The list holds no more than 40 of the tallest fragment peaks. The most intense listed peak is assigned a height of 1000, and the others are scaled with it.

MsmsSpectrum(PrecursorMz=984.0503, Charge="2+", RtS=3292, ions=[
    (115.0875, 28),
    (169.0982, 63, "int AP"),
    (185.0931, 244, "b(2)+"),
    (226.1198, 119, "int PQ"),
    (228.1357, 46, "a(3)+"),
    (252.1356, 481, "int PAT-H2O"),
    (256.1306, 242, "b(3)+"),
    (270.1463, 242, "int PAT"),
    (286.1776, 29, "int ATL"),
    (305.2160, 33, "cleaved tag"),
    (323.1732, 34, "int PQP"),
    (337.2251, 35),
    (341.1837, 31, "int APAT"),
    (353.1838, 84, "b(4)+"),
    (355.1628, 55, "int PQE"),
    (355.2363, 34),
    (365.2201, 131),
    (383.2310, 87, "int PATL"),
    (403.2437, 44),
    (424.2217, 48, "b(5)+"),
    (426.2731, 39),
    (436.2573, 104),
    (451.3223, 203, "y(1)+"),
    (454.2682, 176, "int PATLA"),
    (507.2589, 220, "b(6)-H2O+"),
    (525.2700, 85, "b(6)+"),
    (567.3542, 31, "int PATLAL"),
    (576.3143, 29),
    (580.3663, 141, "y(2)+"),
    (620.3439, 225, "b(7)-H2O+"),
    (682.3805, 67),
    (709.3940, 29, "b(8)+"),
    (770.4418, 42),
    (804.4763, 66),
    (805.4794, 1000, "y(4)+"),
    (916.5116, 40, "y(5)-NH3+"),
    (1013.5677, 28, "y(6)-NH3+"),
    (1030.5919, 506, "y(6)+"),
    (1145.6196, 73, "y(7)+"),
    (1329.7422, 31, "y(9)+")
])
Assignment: [Acetyl]-AAAPATLALDPQPQEK[TMTpro], 99%
Mods: acetylation on the N-terminus and a TMTpro tag on K16
Elemental formula: C81[13C]7H144N20[15N]2O28
Theoretical neutral mass: 1966.0696 Da
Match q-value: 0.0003
Species: Mus musculus
Stretches of unproven order: A1-A2, P11-Q12, P13-Q14

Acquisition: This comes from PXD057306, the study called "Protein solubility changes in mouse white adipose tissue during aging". Biological source: Mus musculus. Conditions of this sample: run type: fraction series; material: white adipose tissue; fraction: basic pH reverse phase fraction 19. The digesting enzyme was trypsin. Spectra were recorded on Q Exactive HF using HCD fragmentation.